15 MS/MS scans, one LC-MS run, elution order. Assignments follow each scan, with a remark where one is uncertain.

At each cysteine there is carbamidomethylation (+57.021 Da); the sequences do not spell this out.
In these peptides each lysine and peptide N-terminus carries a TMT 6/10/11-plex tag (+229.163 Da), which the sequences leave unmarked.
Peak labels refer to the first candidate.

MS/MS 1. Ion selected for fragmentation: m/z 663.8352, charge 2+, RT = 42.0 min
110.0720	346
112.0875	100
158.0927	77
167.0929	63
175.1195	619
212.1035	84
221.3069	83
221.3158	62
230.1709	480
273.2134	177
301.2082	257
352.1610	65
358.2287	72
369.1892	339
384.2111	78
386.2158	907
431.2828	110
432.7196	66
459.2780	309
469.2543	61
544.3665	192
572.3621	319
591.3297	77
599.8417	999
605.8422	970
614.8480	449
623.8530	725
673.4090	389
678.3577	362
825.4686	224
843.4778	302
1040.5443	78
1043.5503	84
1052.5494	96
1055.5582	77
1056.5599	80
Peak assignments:
mz,ion
175.12,y1
386.22,y3
301.21,b1
358.23,b2
459.28,b3
572.36,b4
673.41,b5
158.09,y1-NH3
369.19,y3-NH3
469.25,y4-H3PO4
843.48,b7-H3PO4
273.21,a1
431.28,a3
544.37,a4
614.85,precursor-H3PO4 2+
212.10,int PN
112.09,imm. R-NH3
230.17,cleaved tag
Proposed peptide: AGTITST(+79.97)PNR (0.95)
Precursor mass error: +1.1 ppm
Explained intensity: 54%
Backbone bonds with an ion: 7 of 9
Species: Mus musculus
Order not fixed by the main ion series: S6-T7, P8-N9

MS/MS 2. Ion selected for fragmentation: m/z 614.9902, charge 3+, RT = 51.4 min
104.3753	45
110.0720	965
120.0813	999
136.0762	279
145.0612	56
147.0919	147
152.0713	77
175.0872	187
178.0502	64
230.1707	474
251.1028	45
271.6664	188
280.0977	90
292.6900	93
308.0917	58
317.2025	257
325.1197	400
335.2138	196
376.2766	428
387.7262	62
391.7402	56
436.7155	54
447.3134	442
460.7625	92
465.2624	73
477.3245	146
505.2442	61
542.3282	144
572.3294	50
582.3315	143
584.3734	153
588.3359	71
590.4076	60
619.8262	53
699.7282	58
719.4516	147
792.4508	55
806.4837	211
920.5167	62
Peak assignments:
mz,ion
376.28,y1
477.32,y2
590.41,y3
719.45,y4
806.48,y5
542.33,b3-H3PO4
271.67,b3-H3PO4 2+
582.33,precursor-H3PO4 3+
110.07,imm. H
136.08,imm. Y
230.17,cleaved tag
Proposed peptide: RSS(+79.97)PYHSELTK (0.70); or RS(+79.97)SPYHSELTK (0.25)
Localization is not certain.
Species: Mus musculus

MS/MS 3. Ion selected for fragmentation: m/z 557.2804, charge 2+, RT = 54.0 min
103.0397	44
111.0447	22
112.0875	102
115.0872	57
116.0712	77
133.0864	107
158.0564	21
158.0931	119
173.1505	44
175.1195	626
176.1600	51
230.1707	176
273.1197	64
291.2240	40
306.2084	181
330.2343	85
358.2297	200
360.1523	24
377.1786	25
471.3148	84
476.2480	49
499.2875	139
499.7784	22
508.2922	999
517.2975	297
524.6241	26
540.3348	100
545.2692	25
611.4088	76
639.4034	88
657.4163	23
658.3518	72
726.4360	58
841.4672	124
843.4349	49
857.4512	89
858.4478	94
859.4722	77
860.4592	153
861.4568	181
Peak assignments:
mz,ion
175.12,y1
377.18,y3
476.25,y4
358.23,b1
471.31,b2
158.09,y1-NH3
273.12,y2-NH3
360.15,y3-NH3
545.27,y5-H3PO4
658.35,y6-H3PO4
540.33,b3-H3PO4
639.40,b4-H3PO4
726.44,b5-H3PO4
841.47,b6-H3PO4
330.23,a1
508.29,precursor-H3PO4 2+
112.09,imm. R-NH3
230.17,cleaved tag
Proposed peptide: QLS(+79.97)VSDR (0.99)
Precursor mass error: +2.9 ppm
Explained intensity: 62%
Backbone bonds with an ion: 5 of 6
Species: Mus musculus
Order not fixed by the main ion series: S5-D6

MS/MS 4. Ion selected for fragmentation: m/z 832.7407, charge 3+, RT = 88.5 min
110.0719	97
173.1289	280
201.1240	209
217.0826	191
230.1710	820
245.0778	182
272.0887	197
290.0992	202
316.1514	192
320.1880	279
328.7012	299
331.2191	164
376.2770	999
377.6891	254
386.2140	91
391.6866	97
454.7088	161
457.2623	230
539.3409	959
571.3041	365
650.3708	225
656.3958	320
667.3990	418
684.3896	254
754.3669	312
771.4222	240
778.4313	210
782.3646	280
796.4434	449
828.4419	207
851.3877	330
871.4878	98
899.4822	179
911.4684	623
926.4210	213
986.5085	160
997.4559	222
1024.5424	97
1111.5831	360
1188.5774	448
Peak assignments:
mz,ion
376.28,y1
539.34,y2
667.40,y3
796.44,y4
911.47,y5
1111.58,y7
331.22,b1
782.36,b5
926.42,b7
997.46,b8
650.37,y3-NH3
778.43,y4-H2O
457.26,b3-H3PO4
571.30,b4-H3PO4
684.39,b5-H3PO4
771.42,b6-H3PO4
851.39,b6-H2O
828.44,b7-H3PO4
899.48,b8-H3PO4
986.51,b9-H3PO4
1188.58,b11-H3PO4
754.37,a5
173.13,int IS-CO
201.12,int IS
217.08,int DE-CO
245.08,int DE
272.09,int SSD-H2O
290.10,int SSD
316.15,int SLD
230.17,cleaved tag
Proposed peptide: TGS(+79.97)NISGASSDVSLDEQYK (0.98)
Precursor mass error: +6.7 ppm
Explained intensity: 85%
Backbone bonds with an ion: 10 of 18
Species: Mus musculus
Order not fixed by the main ion series: G2-I5, S6-G7, S9-V12, S13-L14

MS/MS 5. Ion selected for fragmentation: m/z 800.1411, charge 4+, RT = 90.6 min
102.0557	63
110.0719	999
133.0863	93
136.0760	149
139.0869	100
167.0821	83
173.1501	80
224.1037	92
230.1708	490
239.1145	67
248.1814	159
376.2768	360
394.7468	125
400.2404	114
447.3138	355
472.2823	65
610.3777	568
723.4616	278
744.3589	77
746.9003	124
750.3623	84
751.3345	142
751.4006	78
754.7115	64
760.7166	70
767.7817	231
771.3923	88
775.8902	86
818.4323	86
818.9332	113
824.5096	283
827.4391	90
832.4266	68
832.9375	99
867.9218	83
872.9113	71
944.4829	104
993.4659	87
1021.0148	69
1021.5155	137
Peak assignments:
mz,ion
376.28,y1
447.31,y2
610.38,y3
723.46,y4
824.51,y5
472.28,y6-H2O 2+
400.24,b2-H3PO4
775.89,b13-H3PO4 2+
832.43,b14-H3PO4 2+
872.91,b14-NH3 2+
239.11,int HT
102.06,imm. E
110.07,imm. H
136.08,imm. Y
230.17,cleaved tag
Proposed peptide: TS(+79.97)SESIYSRPGSSIPGS(+79.97)PGHTIYAK (0.40); or TSS(+79.97)ESIYSRPGSSIPGS(+79.97)PGHTIYAK (0.15); or T(+79.97)SSESIYSRPGSSIPGS(+79.97)PGHTIYAK (0.15); or TSSES(+79.97)IYSRPGSSIPGS(+79.97)PGHTIYAK (0.05)
Localization is not certain.

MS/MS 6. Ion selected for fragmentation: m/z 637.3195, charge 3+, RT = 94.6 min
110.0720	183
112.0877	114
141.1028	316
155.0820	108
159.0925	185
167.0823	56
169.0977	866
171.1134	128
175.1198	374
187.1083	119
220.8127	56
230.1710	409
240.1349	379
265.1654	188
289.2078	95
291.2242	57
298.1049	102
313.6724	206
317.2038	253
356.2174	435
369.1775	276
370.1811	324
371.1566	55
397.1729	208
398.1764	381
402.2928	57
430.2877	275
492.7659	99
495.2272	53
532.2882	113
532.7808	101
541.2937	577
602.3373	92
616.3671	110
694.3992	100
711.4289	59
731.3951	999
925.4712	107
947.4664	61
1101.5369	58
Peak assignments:
mz,ion
175.12,y1
265.17,y4 2+
317.20,b1
430.29,b2
616.37,b3
731.40,b4
1101.54,b8
711.43,y6-H3PO4
356.22,y6-H3PO4 2+
492.77,y9-H3PO4 2+
541.29,y10-H3PO4 2+
289.21,a1
402.29,a2
371.16,int DPTG
112.09,imm. R-NH3
159.09,imm. W
230.17,cleaved tag
Proposed peptide: SLWDPTGDLS(+79.97)PTRR (0.95)
Precursor mass error: +3.6 ppm
Explained intensity: 50%
Backbone bonds with an ion: 7 of 13
Species: Mus musculus
Order not fixed by the main ion series: P5-D8, L9-S10, P11-R13

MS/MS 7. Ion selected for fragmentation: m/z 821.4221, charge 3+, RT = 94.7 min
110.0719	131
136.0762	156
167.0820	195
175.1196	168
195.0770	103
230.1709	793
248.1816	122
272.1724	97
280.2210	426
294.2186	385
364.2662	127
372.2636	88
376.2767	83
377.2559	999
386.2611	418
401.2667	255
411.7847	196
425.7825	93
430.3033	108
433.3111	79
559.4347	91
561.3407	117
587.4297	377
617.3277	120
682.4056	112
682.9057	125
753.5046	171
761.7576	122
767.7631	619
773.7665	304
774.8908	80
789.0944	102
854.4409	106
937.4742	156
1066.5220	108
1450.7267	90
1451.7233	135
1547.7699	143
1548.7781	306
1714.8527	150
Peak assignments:
mz,ion
175.12,y1
854.44,y7
587.43,b1
294.22,b1 2+
937.47,y8-CH4SO
1066.52,y9-CH4SO
1450.73,y13-CH4SO
1547.77,y14-CH4SO
753.50,b3-H3PO4
377.26,b3-H3PO4 2+
425.78,b4-H3PO4 2+
561.34,b7-H3PO4 2+
682.41,b9-H3PO4 2+
559.43,a1
136.08,imm. Y
230.17,cleaved tag
682.91,b9-H3PO4 2+ isotope
1451.72,y13-CH4SO isotope
Proposed peptide: KPS(+79.97)PPSSLEM(+15.99)YQTLSSR (0.90)
Precursor mass error: +4.7 ppm
Explained intensity: 51%
Backbone bonds with an ion: 3 of 16
Species: Mus musculus
Order not fixed by the main ion series: P2-M10, Y11-S16

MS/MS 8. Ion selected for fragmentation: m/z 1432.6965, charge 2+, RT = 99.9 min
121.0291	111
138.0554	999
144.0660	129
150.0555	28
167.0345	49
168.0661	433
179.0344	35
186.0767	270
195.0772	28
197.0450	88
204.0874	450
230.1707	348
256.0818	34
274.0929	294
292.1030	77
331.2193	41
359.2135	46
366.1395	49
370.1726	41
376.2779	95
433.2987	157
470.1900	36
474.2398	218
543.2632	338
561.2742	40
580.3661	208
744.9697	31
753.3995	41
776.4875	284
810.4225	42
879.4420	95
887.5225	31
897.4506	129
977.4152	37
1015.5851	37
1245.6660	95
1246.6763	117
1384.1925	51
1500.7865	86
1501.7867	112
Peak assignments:
mz,ion
376.28,y1
433.30,y2
580.37,y3
776.49,y5
1245.67,y9
1500.79,y12
359.21,b1
474.24,b2
887.52,y6-NH3
1015.59,y7-H2O
543.26,b3-H3PO4
753.40,b5-H3PO4
810.42,b6-H3PO4
897.45,b7-H3PO4
977.42,b7-H2O
331.22,a1
370.17,int PGSQ
470.19,int PDEQ
230.17,cleaved tag
1246.68,y9 isotope
1501.79,y12 isotope
Proposed peptide: EDS(+79.97)PLGSPGSQPGTPDEQPVFGK (0.85); or EDSPLGS(+79.97)PGSQPGTPDEQPVFGK (0.10)
Localization is not certain.
Precursor mass error: +3.5 ppm
Explained intensity: 44%
Backbone bonds with an ion: 8 of 22
Species: Mus musculus
Order not fixed by the main ion series: S3-Q11, P12-T14, P15-Q18, P19-V20

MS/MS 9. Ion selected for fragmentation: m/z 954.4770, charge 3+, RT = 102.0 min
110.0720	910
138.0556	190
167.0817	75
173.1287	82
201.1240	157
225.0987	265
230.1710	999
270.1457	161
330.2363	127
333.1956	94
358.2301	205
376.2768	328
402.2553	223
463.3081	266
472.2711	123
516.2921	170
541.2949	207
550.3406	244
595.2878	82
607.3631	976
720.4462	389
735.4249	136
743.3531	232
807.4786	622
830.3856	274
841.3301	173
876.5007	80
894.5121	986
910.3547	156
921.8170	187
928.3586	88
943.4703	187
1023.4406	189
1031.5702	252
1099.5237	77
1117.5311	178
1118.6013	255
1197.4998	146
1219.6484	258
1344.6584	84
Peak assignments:
mz,ion
376.28,y1
463.31,y2
550.34,y3
607.36,y4
720.45,y5
807.48,y6
894.51,y7
1031.57,y8
516.29,y8 2+
1118.60,y9
1219.65,y10
358.23,b1
472.27,b2
841.33,b5
928.36,b6
876.50,y7-H2O
541.29,b3-H3PO4
743.35,b5-H3PO4
830.39,b6-H3PO4
910.35,b6-H2O
943.47,b7-H3PO4
1023.44,b7-H2O
1117.53,b9-H3PO4
1197.50,b9-H2O
1344.66,b11-H3PO4
330.24,a1
921.82,precursor-H3PO4 3+
173.13,int SI-CO
201.12,int SI
225.10,int SH
110.07,imm. H
230.17,cleaved tag
Proposed peptide: QNS(+79.97)SDSISSLNSITSHSSIGSSK (0.90); or QNSS(+79.97)DSISSLNSITSHSSIGSSK (0.10)
Localization is not certain.
Precursor mass error: +8.2 ppm
Explained intensity: 90%
Backbone bonds with an ion: 14 of 22
Species: Mus musculus
Order not fixed by the main ion series: S3-D5, I7-I13

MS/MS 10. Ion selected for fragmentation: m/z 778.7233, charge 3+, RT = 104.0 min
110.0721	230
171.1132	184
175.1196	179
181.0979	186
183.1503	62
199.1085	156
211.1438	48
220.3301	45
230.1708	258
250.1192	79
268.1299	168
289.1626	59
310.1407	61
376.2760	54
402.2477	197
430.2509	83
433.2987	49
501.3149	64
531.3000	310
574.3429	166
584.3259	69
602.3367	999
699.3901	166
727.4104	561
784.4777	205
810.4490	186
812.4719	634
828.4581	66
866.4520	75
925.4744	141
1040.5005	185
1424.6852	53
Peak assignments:
mz,ion
175.12,y1
289.16,y2
402.25,y3
501.31,y4
727.41,y6
430.25,b2
531.30,b3
602.34,b4
699.39,b5
812.47,b6
810.45,y7-H3PO4
925.47,y8-H3PO4
1040.50,y9-H3PO4
584.33,b4-H2O
574.34,a4
784.48,a6
171.11,int PT-CO
181.10,int PT-H2O
183.15,int PL-CO
199.11,int PT
211.14,int PL
230.17,cleaved tag
Proposed peptide: AETAPLPTSVDDT(+79.97)PEVLNR (0.98)
Precursor mass error: +5.4 ppm
Explained intensity: 85%
Backbone bonds with an ion: 10 of 18
Species: Mus musculus
Order not fixed by the main ion series: A1-E2, P7-T13, P14-E15

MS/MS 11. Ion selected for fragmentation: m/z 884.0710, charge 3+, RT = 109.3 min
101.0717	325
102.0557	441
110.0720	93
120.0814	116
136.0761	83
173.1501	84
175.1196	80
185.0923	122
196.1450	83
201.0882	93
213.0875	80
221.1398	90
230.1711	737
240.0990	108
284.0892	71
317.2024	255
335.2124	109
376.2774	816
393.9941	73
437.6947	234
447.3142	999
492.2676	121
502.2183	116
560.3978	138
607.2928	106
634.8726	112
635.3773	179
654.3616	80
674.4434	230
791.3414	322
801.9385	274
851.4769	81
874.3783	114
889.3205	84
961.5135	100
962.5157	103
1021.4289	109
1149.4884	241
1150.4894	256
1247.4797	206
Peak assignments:
mz,ion
376.28,y1
447.31,y2
560.40,y3
674.44,y4
961.51,y7
492.27,b2
607.29,b3
889.32,b5
1247.48,b8
791.34,b5-H3PO4
1021.43,b7-H3PO4
1149.49,b8-H3PO4
201.09,int AE
101.07,imm. Q
102.06,imm. E
120.08,imm. F
230.17,cleaved tag
962.52,y7 isotope
1150.49,b8-H3PO4 isotope
Proposed peptide: FDDS(+79.97)DTEQIAEEGDDNLAK (0.98)
Precursor mass error: +6.6 ppm
Explained intensity: 69%
Backbone bonds with an ion: 9 of 18
Species: Mus musculus
Order not fixed by the main ion series: F1-D2, S4-D5, T6-Q8, I9-E12, G13-D15

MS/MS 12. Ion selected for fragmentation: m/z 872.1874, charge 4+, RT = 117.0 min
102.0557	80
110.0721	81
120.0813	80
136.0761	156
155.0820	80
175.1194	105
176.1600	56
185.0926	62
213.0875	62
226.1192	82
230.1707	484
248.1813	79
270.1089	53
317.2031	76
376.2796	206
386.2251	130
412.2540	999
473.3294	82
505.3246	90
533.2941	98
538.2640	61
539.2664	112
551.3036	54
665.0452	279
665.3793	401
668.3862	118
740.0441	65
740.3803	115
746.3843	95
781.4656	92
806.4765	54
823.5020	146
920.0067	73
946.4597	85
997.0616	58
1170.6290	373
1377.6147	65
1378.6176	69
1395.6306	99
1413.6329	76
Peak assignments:
mz,ion
376.28,y1
505.32,y2
668.39,y3
781.47,y4
1170.63,y7
997.06,y12 2+
665.05,y12 3+
317.20,b1
551.30,b3
386.23,b2-H2O
533.29,b3-H2O
1395.63,b11-H3PO4
823.50,int PRKPD
102.06,imm. E
120.08,imm. F
136.08,imm. Y
230.17,cleaved tag
665.38,y12 3+ isotope
Proposed peptide: SSFPDS(+79.97)TEAFDPRKPDPYELYEK (0.50); or SSFPDST(+79.97)EAFDPRKPDPYELYEK (0.20); or SS(+79.97)FPDSTEAFDPRKPDPYELYEK (0.15)
Localization is not certain.

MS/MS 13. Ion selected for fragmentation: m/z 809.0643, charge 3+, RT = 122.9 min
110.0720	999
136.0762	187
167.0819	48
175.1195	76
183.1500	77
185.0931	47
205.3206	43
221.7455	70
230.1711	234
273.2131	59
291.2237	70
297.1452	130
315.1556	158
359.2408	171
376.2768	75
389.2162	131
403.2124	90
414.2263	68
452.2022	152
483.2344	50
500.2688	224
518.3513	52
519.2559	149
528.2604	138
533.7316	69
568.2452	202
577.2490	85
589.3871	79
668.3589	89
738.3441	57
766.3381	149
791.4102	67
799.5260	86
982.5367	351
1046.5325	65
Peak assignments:
mz,ion
175.12,y1
359.24,y3
1046.53,y9
766.34,b5
452.20,b6 2+
533.73,b7 2+
577.25,b8 2+
982.54,y9-CH4SO
500.27,b3-H3PO4
668.36,b5-H3PO4
403.21,b6-H3PO4 2+
528.26,b8-H3PO4 2+
568.25,b8-H2O 2+
738.34,a5
167.08,int PS-H2O
185.09,int PS
110.07,imm. H
136.08,imm. Y
230.17,cleaved tag
Proposed peptide: SNS(+79.97)PAHYSLLPSLQM(+15.99)DALR (0.75); or S(+79.97)NSPAHYSLLPSLQM(+15.99)DALR (0.10)
Localization is not certain.
Species: Mus musculus

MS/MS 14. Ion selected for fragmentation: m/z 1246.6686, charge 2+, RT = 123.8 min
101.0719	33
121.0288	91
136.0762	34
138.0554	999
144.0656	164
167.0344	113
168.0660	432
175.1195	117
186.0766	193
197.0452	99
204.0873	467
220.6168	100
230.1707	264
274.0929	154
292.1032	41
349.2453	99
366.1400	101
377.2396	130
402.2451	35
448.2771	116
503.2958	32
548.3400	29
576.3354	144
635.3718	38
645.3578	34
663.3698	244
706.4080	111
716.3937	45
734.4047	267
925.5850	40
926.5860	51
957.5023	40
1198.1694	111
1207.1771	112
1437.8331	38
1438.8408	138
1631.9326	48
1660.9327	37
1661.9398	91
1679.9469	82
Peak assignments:
mz,ion
175.12,y1
402.25,y3
503.30,y4
925.59,y8
1437.83,y13
377.24,b1
448.28,b2
576.34,b3
663.37,b4
734.40,b5
1660.93,y16-H3PO4
645.36,b4-H2O
716.39,b5-H2O
957.50,b8-H3PO4
349.25,a1
548.34,a3
635.37,a4
706.41,a5
101.07,imm. Q
230.17,cleaved tag
Proposed peptide: FAQSAPGS(+79.97)PLSSQPVLITVQR (0.95)
Precursor mass error: +7.5 ppm
Explained intensity: 34%
Backbone bonds with an ion: 10 of 20
Species: Mus musculus
Order not fixed by the main ion series: P6-S8, P9-Q13, P14-I17, V19-Q20

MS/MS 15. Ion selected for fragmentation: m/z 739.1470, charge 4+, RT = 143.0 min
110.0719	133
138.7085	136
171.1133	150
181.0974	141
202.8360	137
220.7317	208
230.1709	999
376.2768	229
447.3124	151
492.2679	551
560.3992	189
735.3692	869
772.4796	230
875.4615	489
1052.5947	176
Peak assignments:
mz,ion
376.28,y1
447.31,y2
560.40,y3
772.48,y5
492.27,b2
735.37,b4
1052.59,y8-H3PO4
230.17,cleaved tag
Proposed peptide: FDWGPAPPTTFKPNS(+79.97)PDLAK (0.90)
Precursor mass error: +6.5 ppm
Explained intensity: 71%
Backbone bonds with an ion: 6 of 19
Species: Mus musculus
Order not fixed by the main ion series: F1-D2, W3-G4, P5-S15, P16-D17

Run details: The sample derives from Mus musculus. Cleaved with trypsin. The experiment used HCD for fragmentation.